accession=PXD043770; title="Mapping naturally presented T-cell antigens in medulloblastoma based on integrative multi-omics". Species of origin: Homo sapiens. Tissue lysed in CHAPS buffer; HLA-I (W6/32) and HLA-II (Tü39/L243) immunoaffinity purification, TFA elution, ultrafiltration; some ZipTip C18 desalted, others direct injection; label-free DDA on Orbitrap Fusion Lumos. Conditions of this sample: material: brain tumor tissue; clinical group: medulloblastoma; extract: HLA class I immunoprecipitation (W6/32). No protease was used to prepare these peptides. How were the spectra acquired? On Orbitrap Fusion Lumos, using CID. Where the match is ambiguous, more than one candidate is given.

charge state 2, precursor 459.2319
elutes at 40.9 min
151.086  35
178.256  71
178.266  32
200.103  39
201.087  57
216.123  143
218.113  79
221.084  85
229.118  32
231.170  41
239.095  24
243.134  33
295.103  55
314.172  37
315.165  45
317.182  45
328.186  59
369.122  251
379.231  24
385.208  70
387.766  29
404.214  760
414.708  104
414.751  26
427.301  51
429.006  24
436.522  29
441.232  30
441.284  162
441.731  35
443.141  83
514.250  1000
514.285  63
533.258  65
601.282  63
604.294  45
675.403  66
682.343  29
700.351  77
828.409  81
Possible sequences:
- AEIAESVQA, 0.99
Mass error: -1.0 ppm | Share of listed intensity explained: 62% | Source protein: Alpha- and gamma-adaptin-binding protein p34 (AAGAB, Q6PD74) | Residues: 71-79 | Neutral mass: 916.449 Da
Marked peaks:
200.10  y2-H2O
201.09  b2
218.11  y2
243.13  int(EI)
314.17  b3
315.17  int(SVQ)
317.18  y3
385.21  b4
404.21  y4
514.25  b5
533.26  y5
601.28  b6
604.29  y6
682.34  b7-H2O
700.35  b7
828.41  b8